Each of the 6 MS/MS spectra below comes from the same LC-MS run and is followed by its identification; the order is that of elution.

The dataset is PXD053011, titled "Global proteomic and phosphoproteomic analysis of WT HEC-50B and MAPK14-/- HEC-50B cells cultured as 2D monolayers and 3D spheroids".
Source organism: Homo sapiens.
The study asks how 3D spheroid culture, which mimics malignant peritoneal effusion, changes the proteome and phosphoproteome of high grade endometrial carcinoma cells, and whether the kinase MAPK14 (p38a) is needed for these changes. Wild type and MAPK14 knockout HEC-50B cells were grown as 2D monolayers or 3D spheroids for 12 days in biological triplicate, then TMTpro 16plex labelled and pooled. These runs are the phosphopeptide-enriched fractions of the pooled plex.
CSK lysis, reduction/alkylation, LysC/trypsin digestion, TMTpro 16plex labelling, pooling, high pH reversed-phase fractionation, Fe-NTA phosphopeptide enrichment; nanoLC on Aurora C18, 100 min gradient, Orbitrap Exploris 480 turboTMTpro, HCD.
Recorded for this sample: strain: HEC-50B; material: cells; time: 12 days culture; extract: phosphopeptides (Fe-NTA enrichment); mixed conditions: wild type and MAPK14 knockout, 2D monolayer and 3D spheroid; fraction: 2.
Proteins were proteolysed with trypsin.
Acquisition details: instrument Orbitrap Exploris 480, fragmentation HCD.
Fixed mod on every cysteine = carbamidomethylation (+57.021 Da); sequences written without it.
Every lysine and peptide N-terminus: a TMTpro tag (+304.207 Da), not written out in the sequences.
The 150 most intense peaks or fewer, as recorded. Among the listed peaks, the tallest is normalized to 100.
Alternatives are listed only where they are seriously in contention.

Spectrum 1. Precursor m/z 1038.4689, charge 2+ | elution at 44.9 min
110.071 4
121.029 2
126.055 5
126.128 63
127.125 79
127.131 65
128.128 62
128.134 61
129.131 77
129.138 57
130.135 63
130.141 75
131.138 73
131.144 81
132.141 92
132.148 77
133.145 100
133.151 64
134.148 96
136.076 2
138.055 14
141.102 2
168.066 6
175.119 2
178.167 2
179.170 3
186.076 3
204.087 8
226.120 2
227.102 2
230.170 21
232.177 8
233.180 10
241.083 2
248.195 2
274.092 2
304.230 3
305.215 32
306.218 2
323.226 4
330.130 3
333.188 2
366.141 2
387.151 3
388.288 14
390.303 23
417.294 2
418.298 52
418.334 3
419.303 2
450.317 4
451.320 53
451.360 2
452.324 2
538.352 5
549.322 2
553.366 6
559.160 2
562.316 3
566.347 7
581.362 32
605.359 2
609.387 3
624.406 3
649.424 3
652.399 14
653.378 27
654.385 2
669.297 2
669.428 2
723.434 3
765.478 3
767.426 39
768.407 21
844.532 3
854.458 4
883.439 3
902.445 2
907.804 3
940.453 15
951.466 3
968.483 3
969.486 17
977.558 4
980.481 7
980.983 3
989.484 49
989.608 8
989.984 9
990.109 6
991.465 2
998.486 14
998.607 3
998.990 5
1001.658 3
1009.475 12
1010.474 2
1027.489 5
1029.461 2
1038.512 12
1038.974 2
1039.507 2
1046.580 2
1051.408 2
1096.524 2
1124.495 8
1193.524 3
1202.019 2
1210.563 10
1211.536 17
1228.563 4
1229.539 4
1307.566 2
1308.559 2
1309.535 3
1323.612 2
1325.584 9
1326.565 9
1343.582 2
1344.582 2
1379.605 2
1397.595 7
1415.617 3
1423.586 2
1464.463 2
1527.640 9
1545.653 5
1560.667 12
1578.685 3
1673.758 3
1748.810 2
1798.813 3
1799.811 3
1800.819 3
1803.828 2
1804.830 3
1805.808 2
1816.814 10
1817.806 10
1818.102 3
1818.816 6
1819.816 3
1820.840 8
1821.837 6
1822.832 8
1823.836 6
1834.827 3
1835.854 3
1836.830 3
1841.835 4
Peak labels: 451.320 y1; 566.347 y2; 653.378 y3; 768.407 y4; 883.439 y5; 940.453 y6; 418.298 b1; 581.362 b2; 652.399 b3; 767.426 b4; 854.458 b5; 969.486 b6; 549.322 y2-NH3; 1009.475 y7-H3PO4; 1124.495 y8-H3PO4; 1211.536 y9-H3PO4; 1326.565 y10-H3PO4; 1397.595 y11-H3PO4; 1560.667 y12-H3PO4; 951.466 b6-H2O; 1210.563 b9-H3PO4; 1325.584 b10-H3PO4; 1527.640 b12-H3PO4; 390.303 a1; 553.366 a2; 624.406 a3; 989.484 parent-H3PO4++; 1029.461 parent-H2O++; 136.076 imm Y; 305.215 whole tag; 126.128 reporter; 127.125 reporter; 127.131 reporter; 128.128 reporter; 128.134 reporter; 129.131 reporter; 129.138 reporter; 130.135 reporter; 130.141 reporter; 131.138 reporter; 131.144 reporter; 132.141 reporter; 132.148 reporter; 133.145 reporter; 133.151 reporter; 134.148 reporter; 306.218 whole tag M+1; 419.303 b1 M+1; 452.324 y1 M+1; 654.385 y3 M+1; 989.984 parent-H3PO4++ M+1; 1010.474 y7-H3PO4 M+1
Suggested sequence: LYADSDS[Phospho]GDDSDK (very strong, 99%)

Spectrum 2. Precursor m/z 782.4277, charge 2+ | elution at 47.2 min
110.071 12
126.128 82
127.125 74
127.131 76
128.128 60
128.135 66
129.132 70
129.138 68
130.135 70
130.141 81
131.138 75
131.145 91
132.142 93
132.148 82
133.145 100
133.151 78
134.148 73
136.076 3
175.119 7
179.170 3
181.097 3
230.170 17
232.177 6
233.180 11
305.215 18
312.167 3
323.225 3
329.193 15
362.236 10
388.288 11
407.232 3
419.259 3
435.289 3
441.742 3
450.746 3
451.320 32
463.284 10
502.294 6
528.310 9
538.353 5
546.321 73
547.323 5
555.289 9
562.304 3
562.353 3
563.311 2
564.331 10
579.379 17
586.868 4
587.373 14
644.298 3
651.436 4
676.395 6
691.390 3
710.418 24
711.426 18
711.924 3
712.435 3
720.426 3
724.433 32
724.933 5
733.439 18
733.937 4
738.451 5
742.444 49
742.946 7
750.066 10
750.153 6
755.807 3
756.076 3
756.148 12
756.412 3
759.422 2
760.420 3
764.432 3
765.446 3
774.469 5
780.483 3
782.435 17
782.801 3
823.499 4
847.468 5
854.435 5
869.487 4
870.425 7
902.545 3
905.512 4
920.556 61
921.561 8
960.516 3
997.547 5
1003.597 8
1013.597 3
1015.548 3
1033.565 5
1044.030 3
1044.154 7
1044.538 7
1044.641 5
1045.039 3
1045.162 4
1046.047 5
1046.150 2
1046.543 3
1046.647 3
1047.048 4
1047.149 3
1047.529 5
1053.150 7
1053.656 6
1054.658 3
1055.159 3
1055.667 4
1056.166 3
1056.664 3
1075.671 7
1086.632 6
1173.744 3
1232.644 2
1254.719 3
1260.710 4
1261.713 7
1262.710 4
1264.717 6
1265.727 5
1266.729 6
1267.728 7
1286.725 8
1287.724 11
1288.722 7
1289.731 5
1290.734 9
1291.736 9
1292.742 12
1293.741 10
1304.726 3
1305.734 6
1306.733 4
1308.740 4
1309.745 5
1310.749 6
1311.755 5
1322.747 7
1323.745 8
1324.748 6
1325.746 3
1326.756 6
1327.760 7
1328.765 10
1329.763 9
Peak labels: 451.320 y1; 579.379 y2; 710.418 y3; 823.499 y4; 920.556 y5; 362.236 b1; 463.284 b2; 644.298 b3; 854.435 b5; 562.353 y2-NH3; 1003.597 y6-H3PO4; 546.321 b3-H3PO4; 1015.548 b7-H3PO4; 435.289 a2; 733.439 parent-H3PO4++; 305.215 whole tag; 126.128 reporter; 127.125 reporter; 127.131 reporter; 128.128 reporter; 128.135 reporter; 129.132 reporter; 129.138 reporter; 130.135 reporter; 130.141 reporter; 131.138 reporter; 131.145 reporter; 132.142 reporter; 132.148 reporter; 133.145 reporter; 133.151 reporter; 134.148 reporter; 547.323 b3-H3PO4 M+1; 711.426 y3 M+1; 712.435 y3 M+2; 733.937 parent-H3PO4++ M+1; 921.561 y5 M+1
Suggested sequence: GTT[Phospho]PLMQK (very strong, 99%)

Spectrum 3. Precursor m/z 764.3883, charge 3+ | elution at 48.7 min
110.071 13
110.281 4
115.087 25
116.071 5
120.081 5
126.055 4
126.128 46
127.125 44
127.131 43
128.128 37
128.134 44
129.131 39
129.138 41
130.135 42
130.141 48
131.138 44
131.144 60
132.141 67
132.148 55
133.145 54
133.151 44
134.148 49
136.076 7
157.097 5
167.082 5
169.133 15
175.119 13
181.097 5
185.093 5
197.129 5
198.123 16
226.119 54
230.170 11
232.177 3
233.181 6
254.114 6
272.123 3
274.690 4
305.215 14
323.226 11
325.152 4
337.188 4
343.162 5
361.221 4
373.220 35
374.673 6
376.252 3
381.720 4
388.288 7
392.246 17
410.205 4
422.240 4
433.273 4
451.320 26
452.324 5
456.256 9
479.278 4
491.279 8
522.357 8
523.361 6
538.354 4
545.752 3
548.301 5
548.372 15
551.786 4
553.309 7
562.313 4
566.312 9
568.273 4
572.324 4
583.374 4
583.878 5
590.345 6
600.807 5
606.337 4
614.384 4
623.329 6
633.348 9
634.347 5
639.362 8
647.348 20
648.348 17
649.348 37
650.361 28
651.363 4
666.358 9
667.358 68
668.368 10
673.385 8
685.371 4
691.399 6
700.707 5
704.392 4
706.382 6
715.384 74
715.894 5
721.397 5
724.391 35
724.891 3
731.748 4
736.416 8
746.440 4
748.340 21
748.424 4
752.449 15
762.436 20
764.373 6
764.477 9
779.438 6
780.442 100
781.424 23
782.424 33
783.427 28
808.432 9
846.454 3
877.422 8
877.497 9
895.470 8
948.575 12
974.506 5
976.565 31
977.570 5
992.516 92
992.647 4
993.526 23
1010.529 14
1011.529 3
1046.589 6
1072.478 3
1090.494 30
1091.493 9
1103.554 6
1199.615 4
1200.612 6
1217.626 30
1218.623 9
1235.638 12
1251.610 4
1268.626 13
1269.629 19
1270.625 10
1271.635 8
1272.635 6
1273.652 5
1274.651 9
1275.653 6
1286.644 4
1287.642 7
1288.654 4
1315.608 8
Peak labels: 175.119 y1; 373.220 y3; 748.340 y6; 374.673 y6++; 1090.494 y10; 545.752 y10++; 1315.608 y12; 392.246 b1; 479.278 b2; 566.312 b3; 667.358 b4; 780.442 b5; 877.497 b6; 976.565 b7; 456.256 y4-H3PO4; 553.309 y5-H3PO4; 650.361 y6-H3PO4; 721.397 y7-H3PO4; 808.432 y8-H3PO4; 895.470 y9-H3PO4; 992.516 y10-H3PO4; 1072.478 y10-H2O; 1217.626 y12-H3PO4; 548.301 b3-H2O; 649.348 b4-H2O; 762.436 b5-H2O; 639.362 a4; 752.449 a5; 948.575 a7; 157.097 int. PS-CO; 167.082 int. PS-H2O; 169.133 int. PV-CO; 185.093 int. PS; 197.129 int. PV; 198.123 int. PQ-CO; 226.119 int. PQ; 254.114 int. PSS-H2O; 272.123 int. PSS; 343.162 int. PSSA; 410.205 int. PQPS; 422.240 int. PVPQ; 568.273 int. PQPSSA; 305.215 whole tag; 126.128 reporter; 127.125 reporter; 127.131 reporter; 128.128 reporter; 128.134 reporter; 129.131 reporter; 129.138 reporter; 130.135 reporter; 130.141 reporter; 131.138 reporter; 131.144 reporter; 132.141 reporter; 132.148 reporter; 133.145 reporter; 133.151 reporter; 134.148 reporter; 651.363 y6-H3PO4 M+1; 977.570 b7 M+1; 993.526 y10-H3PO4 M+1; 1091.493 y10 M+1; 1218.623 y12-H3PO4 M+1
Suggested sequence: SSSTLPVPQPSSAPPT[Phospho]PTR (very strong, 99%)

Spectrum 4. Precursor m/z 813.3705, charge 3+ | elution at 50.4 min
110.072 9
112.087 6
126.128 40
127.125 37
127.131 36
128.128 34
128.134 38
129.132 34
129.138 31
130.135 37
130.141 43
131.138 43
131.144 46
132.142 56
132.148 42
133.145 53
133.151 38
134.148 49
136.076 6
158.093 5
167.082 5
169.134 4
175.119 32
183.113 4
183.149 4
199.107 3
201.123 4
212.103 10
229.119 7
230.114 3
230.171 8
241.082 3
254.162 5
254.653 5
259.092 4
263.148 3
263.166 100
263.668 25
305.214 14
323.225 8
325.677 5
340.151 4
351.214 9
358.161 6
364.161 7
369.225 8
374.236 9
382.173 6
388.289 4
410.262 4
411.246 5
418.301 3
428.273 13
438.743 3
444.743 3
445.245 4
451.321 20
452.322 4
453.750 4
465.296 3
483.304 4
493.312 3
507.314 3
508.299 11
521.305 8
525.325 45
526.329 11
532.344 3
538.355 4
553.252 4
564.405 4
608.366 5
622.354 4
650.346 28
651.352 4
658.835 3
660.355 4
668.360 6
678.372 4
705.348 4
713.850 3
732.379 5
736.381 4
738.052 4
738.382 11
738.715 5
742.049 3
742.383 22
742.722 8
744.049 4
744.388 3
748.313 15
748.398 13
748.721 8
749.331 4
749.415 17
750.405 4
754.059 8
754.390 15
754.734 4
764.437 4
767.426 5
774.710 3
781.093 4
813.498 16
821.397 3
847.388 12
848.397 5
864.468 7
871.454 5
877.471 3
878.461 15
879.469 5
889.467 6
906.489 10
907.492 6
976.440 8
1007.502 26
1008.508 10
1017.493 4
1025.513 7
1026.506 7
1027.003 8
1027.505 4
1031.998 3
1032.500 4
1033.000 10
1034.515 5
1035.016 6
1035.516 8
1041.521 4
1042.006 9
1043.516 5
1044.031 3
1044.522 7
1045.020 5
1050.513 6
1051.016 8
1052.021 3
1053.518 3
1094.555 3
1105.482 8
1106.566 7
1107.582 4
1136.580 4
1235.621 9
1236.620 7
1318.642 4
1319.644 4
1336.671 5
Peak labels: 175.119 y1; 428.273 y3; 525.325 y4; 263.166 y4++; 553.252 y9++; 748.313 b3; 847.388 b4; 976.440 b5; 1105.482 b6; 158.093 y1-NH3; 410.262 y3-H2O; 411.246 y3-NH3; 507.314 y4-H2O; 508.299 y4-NH3; 254.653 y4-NH3++; 608.366 y5-H3PO4; 906.489 y8-H3PO4; 453.750 y8-H3PO4++; 1136.580 y10-H3PO4; 521.305 b2-H3PO4; 650.346 b3-H3PO4; 749.415 b4-H3PO4; 878.461 b5-H3PO4; 1007.502 b6-H3PO4; 1106.566 b7-H3PO4; 1235.621 b8-H3PO4; 1336.671 b9-H3PO4; 199.107 int. TP; 201.123 int. EV-CO; 212.103 int. PN; 229.119 int. EV; 241.082 int. EE-H2O; 254.162 int. PR; 259.092 int. EE; 340.151 int. EVE-H2O; 351.214 int. PPR; 358.161 int. EVE; 112.087 imm R-NH3; 305.214 whole tag; 126.128 reporter; 127.125 reporter; 127.131 reporter; 128.128 reporter; 128.134 reporter; 129.132 reporter; 129.138 reporter; 130.135 reporter; 130.141 reporter; 131.138 reporter; 131.144 reporter; 132.142 reporter; 132.148 reporter; 133.145 reporter; 133.151 reporter; 134.148 reporter; 263.668 y4++ M+1; 526.329 y4 M+1; 651.352 b3-H3PO4 M+1; 848.397 b4 M+1; 879.469 b5-H3PO4 M+1; 907.492 y8-H3PO4 M+1; 1008.508 b6-H3PO4 M+1; 1236.620 b8-H3PO4 M+1
Suggested sequence: S[Phospho]FEVEEVETPNST[Phospho]PPRR (very strong, 98%)

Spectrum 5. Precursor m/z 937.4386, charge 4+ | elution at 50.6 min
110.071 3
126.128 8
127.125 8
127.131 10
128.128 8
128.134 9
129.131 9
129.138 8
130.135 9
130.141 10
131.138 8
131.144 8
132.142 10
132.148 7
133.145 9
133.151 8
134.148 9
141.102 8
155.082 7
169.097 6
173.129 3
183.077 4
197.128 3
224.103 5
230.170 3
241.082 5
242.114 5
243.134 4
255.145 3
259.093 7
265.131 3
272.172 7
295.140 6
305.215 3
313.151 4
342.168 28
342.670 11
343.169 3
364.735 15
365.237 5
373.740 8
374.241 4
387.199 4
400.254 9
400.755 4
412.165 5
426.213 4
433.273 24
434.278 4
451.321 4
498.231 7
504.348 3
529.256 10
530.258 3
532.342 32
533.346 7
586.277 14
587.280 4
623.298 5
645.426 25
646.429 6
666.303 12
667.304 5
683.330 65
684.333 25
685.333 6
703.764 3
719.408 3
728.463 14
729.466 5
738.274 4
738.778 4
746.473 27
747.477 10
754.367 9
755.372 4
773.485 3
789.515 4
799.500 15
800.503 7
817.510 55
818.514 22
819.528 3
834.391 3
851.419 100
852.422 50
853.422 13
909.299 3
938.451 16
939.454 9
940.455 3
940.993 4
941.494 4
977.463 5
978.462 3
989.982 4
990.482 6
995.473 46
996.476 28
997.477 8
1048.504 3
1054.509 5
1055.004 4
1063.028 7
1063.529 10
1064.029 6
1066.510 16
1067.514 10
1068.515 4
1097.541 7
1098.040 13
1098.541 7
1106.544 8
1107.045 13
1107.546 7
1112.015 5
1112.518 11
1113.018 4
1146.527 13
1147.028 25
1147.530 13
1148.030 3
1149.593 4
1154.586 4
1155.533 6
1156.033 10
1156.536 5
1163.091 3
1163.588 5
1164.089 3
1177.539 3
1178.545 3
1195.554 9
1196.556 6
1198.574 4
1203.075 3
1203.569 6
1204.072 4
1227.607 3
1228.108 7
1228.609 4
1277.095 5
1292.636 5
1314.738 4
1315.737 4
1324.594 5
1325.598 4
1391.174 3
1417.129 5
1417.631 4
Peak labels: 272.172 y2; 529.256 y4; 265.131 y4++; 586.277 y5; 683.330 y6; 342.168 y6++; 754.367 y7; 851.419 y8; 426.213 y8++; 995.473 y10; 1066.510 y11; 1195.554 y12; 1324.594 y13; 433.273 b1; 532.342 b2; 645.426 b3; 746.473 b4; 817.510 b5; 1314.738 b11; 989.982 b16++; 1054.509 b17++; 1112.015 b18++; 1155.533 b19++; 255.145 y2-NH3; 666.303 y6-NH3; 834.391 y8-NH3; 977.463 y10-H2O; 1048.504 y11-H2O; 1177.539 y12-H2O; 728.463 b4-H2O; 799.500 b5-H2O; 940.993 b16-H3PO4++; 1063.028 b18-H3PO4++; 1106.544 b19-H3PO4++; 1146.527 b19-H2O++; 1147.028 b19-NH3++; 1163.091 b20-H3PO4++; 1203.075 b20-H2O++; 1203.569 b20-NH3++; 1227.607 b21-H3PO4++; 504.348 a2; 789.515 a5; 141.102 int. AP-CO; 155.082 int. PG; 169.097 int. AP; 224.103 int. PGS-H2O; 241.082 int. EE-H2O; 242.114 int. PGS; 243.134 int. LE; 259.093 int. EE; 313.151 int. APGS; 412.165 int. PGPC; 498.231 int. PGSAGQ; 305.215 whole tag; 126.128 reporter; 127.125 reporter; 127.131 reporter; 128.128 reporter; 128.134 reporter; 129.131 reporter; 129.138 reporter; 130.135 reporter; 130.141 reporter; 131.138 reporter; 131.144 reporter; 132.142 reporter; 132.148 reporter; 133.145 reporter; 133.151 reporter; 134.148 reporter; 342.670 y6++ M+1; 343.169 y6++ M+2; 434.278 b1 M+1; 530.258 y4 M+1; 533.346 b2 M+1; 587.280 y5 M+1; 646.429 b3 M+1; 667.304 y6-NH3 M+1; 684.333 y6 M+1; 685.333 y6 M+2; 729.466 b4-H2O M+1; 747.477 b4 M+1; 755.372 y7 M+1; 800.503 b5-H2O M+1; 818.514 b5 M+1; 852.422 y8 M+1; 853.422 y8 M+2; 941.494 b16-H3PO4++ M+1; 978.462 y10-H2O M+1; 990.482 b16++ M+1; 996.476 y10 M+1; 997.477 y10 M+2; 1055.004 b17++ M+1; 1063.529 b18-H3PO4++ M+1; 1064.029 b18-H3PO4++ M+2; 1067.514 y11 M+1; 1068.515 y11 M+2; 1107.045 b19-H3PO4++ M+1; 1107.546 b19-H3PO4++ M+2; 1112.518 b18++ M+1; 1113.018 b18++ M+2; 1147.530 b19-NH3++ M+1; 1148.030 b19-NH3++ M+2; 1156.033 b19++ M+1; 1156.536 b19++ M+2; 1163.588 b20-H3PO4++ M+1; 1164.089 b20-H3PO4++ M+2; 1178.545 y12-H2O M+1; 1196.556 y12 M+1; 1204.072 b20-NH3++ M+1; 1228.108 b21-H3PO4++ M+1; 1228.609 b21-H3PO4++ M+2; 1315.737 b11 M+1; 1325.598 y13 M+1
Suggested sequence: QVLTAPGSAGQPRS[Phospho]EDEDSLEEAGSPAPGPCPR (very strong, 98%)

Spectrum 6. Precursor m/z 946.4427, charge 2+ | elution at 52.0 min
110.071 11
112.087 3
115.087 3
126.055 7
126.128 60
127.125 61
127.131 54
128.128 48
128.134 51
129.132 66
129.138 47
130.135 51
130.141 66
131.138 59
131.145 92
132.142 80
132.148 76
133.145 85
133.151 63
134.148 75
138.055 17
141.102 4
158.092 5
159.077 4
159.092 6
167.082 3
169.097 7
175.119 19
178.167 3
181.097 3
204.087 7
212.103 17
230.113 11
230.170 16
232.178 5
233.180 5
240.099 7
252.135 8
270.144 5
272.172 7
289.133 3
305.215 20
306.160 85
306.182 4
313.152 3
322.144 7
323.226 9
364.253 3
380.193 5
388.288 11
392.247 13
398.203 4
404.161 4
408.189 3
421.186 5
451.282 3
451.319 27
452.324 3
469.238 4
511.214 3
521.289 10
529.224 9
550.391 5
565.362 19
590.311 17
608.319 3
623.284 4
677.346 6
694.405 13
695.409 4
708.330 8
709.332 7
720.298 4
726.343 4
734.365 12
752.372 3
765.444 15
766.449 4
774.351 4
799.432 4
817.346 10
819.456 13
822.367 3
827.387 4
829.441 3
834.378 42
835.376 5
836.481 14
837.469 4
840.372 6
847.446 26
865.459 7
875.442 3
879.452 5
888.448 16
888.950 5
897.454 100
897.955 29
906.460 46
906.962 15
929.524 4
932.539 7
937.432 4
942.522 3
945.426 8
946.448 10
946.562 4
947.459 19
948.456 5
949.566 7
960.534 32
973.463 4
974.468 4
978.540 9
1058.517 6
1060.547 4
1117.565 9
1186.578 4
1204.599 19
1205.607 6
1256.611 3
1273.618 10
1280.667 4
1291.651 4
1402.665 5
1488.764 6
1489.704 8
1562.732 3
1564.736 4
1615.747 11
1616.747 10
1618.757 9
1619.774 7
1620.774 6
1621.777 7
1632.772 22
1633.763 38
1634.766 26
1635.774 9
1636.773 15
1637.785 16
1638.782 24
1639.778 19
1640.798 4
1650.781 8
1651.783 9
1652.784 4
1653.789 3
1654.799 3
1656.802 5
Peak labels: 175.119 y1; 306.160 y2; 421.186 y3; 623.284 y5; 834.378 y7; 1060.547 y9; 1117.565 y10; 1204.599 y11; 392.247 b1; 521.289 b2; 1058.517 b7; 158.092 y1-NH3; 289.133 y2-NH3; 404.161 y3-NH3; 720.298 y6-NH3; 817.346 y7-NH3; 1273.618 y12-H3PO4; 1402.665 y13-H3PO4; 590.311 b3-H3PO4; 677.346 b4-H3PO4; 734.365 b5-H3PO4; 847.446 b6-H3PO4; 960.534 b7-H3PO4; 1488.764 b12-H3PO4; 364.253 a1; 897.454 parent-H3PO4++; 937.432 parent-H2O++; 946.448 parent++; 212.103 int. PN; 313.152 int. PNT; 529.224 int. PNTTD; 112.087 imm R-NH3; 305.215 whole tag; 126.128 reporter; 127.125 reporter; 127.131 reporter; 128.128 reporter; 128.134 reporter; 129.132 reporter; 129.138 reporter; 130.135 reporter; 130.141 reporter; 131.138 reporter; 131.145 reporter; 132.142 reporter; 132.148 reporter; 133.145 reporter; 133.151 reporter; 134.148 reporter; 835.376 y7 M+1; 897.955 parent-H3PO4++ M+1; 1205.607 y11 M+1
Suggested sequence: SES[Phospho]SGILPNTTDMR (very strong, 98%)